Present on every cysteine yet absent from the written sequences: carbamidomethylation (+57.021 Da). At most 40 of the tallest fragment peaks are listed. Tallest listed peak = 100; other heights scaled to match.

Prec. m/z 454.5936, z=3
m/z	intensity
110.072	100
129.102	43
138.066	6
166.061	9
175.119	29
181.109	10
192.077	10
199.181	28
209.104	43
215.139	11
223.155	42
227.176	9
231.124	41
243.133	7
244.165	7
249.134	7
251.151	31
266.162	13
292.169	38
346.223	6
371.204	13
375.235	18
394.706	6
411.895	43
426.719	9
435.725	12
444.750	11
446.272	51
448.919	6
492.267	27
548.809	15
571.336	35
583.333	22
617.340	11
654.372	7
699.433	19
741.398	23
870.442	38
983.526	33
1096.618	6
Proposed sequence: KHIIESAHASLR
Reliability: 99%
Elemental formula: C59H100N20O17
Monoisotopic mass: 1360.7575 Da
Error: +1.1 ppm
Explained intensity: 78%
Bonds covered: 10 of 11
Protein match: Potassium channel beta chain (FRAAL5130, Q0RFH3)
Residues: 97-108
Peak assignments:
110.072	100	Imm-H
129.102	43	none
138.066	6	none
166.061	9	none
175.119	29	y1
181.109	10	internal AH-CO
192.077	10	none
199.181	28	internal II-CO
209.104	43	internal AH
215.139	11	internal IE-CO
223.155	42	internal HI-CO
227.176	9	internal II
231.124	41	none
243.133	7	internal IE
244.165	7	none
249.134	7	b2-NH3
251.151	31	internal HI
266.162	13	b2
292.169	38	y5++
346.223	6	none
371.204	13	y7++
375.235	18	y3
394.706	6	none
411.895	43	y11+++
426.719	9	y8-H2O++
435.725	12	y8++
444.750	11	none
446.272	51	y4
448.919	6	p-NH3+++
492.267	27	y9++
548.809	15	y10++
571.336	35	none
583.333	22	y5
617.340	11	y11++
654.372	7	y6
699.433	19	none
741.398	23	y7
870.442	38	y8
983.526	33	y9
1096.618	6	y10

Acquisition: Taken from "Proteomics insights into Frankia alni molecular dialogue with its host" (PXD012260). The biological material was derived from Frankia alni ACN14a. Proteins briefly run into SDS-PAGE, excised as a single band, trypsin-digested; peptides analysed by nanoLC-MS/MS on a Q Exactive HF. Experimental condition: strain: ACN14a. Peptides were produced with trypsin as the protease.